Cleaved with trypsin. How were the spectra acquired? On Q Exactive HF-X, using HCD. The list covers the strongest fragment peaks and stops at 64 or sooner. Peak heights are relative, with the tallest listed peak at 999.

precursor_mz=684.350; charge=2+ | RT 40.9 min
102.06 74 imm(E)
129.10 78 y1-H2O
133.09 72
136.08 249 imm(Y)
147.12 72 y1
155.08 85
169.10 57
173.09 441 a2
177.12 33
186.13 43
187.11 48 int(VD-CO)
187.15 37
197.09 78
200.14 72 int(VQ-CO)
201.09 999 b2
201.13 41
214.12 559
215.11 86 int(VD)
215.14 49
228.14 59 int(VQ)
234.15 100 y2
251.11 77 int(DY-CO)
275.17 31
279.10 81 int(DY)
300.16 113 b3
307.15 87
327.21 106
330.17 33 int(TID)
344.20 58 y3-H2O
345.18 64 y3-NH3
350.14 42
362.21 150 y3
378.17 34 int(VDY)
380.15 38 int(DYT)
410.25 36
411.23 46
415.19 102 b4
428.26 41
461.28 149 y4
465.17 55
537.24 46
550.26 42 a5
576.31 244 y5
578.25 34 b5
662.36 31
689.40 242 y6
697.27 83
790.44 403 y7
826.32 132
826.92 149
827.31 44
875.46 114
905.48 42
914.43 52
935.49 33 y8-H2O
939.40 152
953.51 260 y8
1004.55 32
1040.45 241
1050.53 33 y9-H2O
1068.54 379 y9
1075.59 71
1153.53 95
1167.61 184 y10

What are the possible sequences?
* AEVDYTIDVQSK | firm, 99%

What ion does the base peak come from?
Assignment for m/z 201.09: b2, i.e. the first 2 residues (AE), charge 1+.